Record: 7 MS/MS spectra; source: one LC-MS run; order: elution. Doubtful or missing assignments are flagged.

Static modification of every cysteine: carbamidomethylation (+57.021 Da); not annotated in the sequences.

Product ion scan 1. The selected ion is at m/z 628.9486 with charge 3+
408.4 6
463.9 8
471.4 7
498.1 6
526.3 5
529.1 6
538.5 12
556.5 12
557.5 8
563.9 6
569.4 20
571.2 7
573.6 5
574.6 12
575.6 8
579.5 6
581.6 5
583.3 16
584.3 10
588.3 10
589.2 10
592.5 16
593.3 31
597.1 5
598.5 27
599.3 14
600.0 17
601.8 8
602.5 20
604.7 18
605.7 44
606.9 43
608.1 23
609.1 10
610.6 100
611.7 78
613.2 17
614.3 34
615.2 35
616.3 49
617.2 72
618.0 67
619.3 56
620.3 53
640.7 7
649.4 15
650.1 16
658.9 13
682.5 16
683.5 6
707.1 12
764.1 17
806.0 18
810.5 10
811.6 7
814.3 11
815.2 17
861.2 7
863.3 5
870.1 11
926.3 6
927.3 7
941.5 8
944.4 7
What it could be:
  CPTNDGNGQMQLADHVK, 99%
Calculated monoisotopic mass: 1883.8254 Da
Observed mass: 1883.824 Da
Annotated peaks: 498.1 y4 | 569.4 y5 +A | 682.5 y6 +L | 810.5 y7 +Q | 941.5 y8 +M | 471.4 y8^2 | 563.9 y10^2 +GQ | 649.4 y12^2 +GN | 707.1 y13^2 +D | 764.1 y14^2 +N | 814.3 y15^2 +T | 588.3 b5 | 944.4 b9 | 538.5 b10^2 +M | 602.5 b11^2 +Q | 658.9 b12^2 +L | 870.1 b16^2 | 571.2 b5-NH3 | 926.3 b9-H2O | 593.3 b11-H2O^2 | 683.5 y6 isotope

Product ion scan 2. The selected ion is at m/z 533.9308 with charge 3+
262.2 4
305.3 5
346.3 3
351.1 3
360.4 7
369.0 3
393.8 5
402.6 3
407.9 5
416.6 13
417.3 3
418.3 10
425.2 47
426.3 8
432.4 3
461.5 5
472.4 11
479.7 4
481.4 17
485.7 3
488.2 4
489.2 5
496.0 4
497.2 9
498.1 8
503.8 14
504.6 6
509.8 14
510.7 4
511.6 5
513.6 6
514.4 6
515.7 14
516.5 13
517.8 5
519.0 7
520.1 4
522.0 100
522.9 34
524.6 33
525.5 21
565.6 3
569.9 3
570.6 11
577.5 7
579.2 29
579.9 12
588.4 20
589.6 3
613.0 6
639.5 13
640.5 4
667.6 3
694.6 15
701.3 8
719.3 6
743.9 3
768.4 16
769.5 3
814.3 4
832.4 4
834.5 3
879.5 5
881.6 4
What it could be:
  EHSHDIIETIYSR, 99%
Calculated monoisotopic mass: 1598.7689 Da
Observed mass: 1598.771 Da
Annotated peaks: 262.2 y2 +SR | 425.2 y3 +Y | 639.5 y5 +TI | 768.4 y6 +E | 881.6 y7 +I | 719.3 b6 | 832.4 b7 +I | 481.4 b8^2 +E | 588.4 b10^2 +TI | 472.4 b8-H2O^2 | 579.2 b10-H2O^2 | 416.6 b7^2 or y10^3 | 426.3 y3 isotope | 640.5 y5 isotope | 769.5 y6 isotope

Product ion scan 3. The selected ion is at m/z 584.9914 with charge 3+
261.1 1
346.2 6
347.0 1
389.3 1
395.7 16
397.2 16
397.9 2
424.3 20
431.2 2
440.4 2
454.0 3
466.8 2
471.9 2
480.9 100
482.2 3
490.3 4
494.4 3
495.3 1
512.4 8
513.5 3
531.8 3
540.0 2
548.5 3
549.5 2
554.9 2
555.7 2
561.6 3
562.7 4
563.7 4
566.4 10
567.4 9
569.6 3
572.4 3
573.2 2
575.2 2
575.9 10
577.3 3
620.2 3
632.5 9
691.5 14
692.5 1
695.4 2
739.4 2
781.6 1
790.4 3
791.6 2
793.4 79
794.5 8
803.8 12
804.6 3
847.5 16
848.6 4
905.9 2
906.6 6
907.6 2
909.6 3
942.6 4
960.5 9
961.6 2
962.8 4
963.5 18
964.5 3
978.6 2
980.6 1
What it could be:
  AFTSLLCGLGLSTTLAK, 30%
  AFTSLLCLGGLSTTLAK, 5%
  something unlisted, 65%
Two adjacent residues could be the other way round.
Observed mass: 1751.952 Da
Annotated peaks (best match): 620.2 y6 | 790.4 y8 +GL | 395.7 y8^2 | 960.5 y10 +GL | 480.9 y10^2 | 793.4 b7 | 397.2 b7^2 | 963.5 b9 +GL | 482.2 b9^2 | 803.8 b16^2 | 794.5 b7 isotope | 961.6 y10 isotope | 964.5 b9 isotope

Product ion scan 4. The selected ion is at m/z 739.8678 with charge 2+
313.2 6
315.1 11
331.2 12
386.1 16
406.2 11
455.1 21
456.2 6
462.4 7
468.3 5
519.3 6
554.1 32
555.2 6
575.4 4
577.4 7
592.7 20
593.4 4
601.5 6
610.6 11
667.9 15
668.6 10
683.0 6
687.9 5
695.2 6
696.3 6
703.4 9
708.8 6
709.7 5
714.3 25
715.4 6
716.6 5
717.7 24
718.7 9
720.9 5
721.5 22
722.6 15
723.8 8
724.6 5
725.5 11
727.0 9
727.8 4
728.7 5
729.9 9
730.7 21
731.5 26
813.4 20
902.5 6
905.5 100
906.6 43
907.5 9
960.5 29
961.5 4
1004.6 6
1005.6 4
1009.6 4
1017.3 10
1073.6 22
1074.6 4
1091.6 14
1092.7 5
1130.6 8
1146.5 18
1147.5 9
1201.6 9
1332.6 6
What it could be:
  NYQLFVHDLSDK, 99%
Calculated monoisotopic mass: 1477.7201 Da
Observed mass: 1477.721 Da
Annotated peaks: 462.4 y4 | 577.4 y5 +D | 714.3 y6 +H | 813.4 y7 +V | 960.5 y8 +F | 1073.6 y9 +L | 1201.6 y10 +Q | 601.5 y10^2 | 683.0 y11^2 +Y | 406.2 b3 +NYQ | 519.3 b4 +L | 902.5 b7 +FVH | 1130.6 b9 +DL | 1332.6 b11 +SD | 331.2 y3-H2O | 730.7 parent-H2O^2 | 715.4 y6 isotope | 961.5 y8 isotope | 1074.6 y9 isotope

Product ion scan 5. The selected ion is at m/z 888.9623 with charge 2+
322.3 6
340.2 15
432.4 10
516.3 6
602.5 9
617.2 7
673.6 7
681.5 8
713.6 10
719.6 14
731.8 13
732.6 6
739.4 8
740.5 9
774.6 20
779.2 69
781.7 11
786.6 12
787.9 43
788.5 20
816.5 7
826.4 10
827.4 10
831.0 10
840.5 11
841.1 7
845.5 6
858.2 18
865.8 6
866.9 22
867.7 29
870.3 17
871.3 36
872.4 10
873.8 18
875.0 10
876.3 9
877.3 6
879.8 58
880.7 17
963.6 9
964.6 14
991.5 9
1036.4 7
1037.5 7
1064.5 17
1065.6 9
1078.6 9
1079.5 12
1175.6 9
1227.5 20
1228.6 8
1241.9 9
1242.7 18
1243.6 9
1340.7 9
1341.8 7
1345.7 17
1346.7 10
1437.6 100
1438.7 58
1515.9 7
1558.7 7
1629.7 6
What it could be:
  TTHPLYYDIAGIAVDK, 99%
Calculated monoisotopic mass: 1775.9094 Da
Observed mass: 1775.910 Da
Annotated peaks: 432.4 y4 | 602.5 y6 +GI | 786.6 y8 +IA | 1064.5 y10 +YD | 1227.5 y11 +Y | 1340.7 y12 +L | 1437.6 y13 +P | 719.6 y13^2 | 787.9 y14^2 +H | 340.2 b3 +TTH | 876.3 b7 | 991.5 b8 +D | 1175.6 b10 +IA | 1345.7 b12 +GI | 1515.9 b14 +AV | 779.2 y14-H2O^2 | 322.3 b3-H2O | 858.2 b7-H2O | 879.8 parent-H2O^2 | 877.3 b7 isotope | 1065.6 y10 isotope | 1228.6 y11 isotope | 1341.8 y12 isotope | 1346.7 b12 isotope | 1438.7 y13 isotope

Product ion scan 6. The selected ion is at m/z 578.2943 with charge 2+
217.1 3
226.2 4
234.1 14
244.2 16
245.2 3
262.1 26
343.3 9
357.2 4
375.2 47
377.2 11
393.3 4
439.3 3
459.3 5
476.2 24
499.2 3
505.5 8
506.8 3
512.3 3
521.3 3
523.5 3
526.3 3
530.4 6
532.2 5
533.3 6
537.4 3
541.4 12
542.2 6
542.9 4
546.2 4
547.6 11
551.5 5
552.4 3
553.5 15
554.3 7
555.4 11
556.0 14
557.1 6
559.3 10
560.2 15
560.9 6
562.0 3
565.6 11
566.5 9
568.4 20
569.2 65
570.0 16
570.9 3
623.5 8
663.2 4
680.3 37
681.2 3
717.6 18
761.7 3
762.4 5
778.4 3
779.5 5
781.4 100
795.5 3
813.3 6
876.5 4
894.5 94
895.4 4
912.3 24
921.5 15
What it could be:
  NFITGFVDSR, 99%
Calculated monoisotopic mass: 1154.5720 Da
Observed mass: 1154.574 Da
Annotated peaks: 377.2 y3 +DSR | 680.3 y6 +GFV | 781.4 y7 +T | 894.5 y8 +I | 521.3 y9^2 +F | 375.2 b3 +NFI | 533.3 b5 +TG | 779.5 b7 +FV | 357.2 b3-H2O | 762.4 b7-NH3 | 234.1 a2 | 244.2 b2-H2O or y2-H2O | 262.1 y2 or b2 | 476.2 y4 or b4 | 569.2 parent-H2O^2 | 681.2 y6 isotope | 895.4 y8 isotope

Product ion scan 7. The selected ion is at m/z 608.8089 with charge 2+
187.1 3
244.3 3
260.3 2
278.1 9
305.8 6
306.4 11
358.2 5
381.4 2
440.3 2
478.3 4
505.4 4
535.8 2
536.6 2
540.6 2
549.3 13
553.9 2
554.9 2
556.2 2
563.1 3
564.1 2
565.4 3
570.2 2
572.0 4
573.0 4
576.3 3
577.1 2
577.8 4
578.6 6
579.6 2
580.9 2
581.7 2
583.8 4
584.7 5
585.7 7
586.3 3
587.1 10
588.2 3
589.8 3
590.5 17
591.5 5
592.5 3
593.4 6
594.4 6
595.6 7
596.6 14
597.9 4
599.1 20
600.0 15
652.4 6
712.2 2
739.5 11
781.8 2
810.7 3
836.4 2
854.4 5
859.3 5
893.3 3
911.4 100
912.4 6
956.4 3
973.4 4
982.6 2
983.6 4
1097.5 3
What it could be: none found
Observed mass: 1215.603 Da

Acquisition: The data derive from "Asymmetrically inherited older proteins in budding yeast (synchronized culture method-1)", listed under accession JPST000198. Organism of origin: Saccharomyces cerevisiae. The sample: material: daughter cells; treatment: alpha-factor synchronization; time: one cell cycle after G1 release; fraction: fraction 8. The peptides result from digestion with trypsin. Spectra were acquired on LTQ Orbitrap. Fragment masses are of low resolution, good to about 0.5 m/z.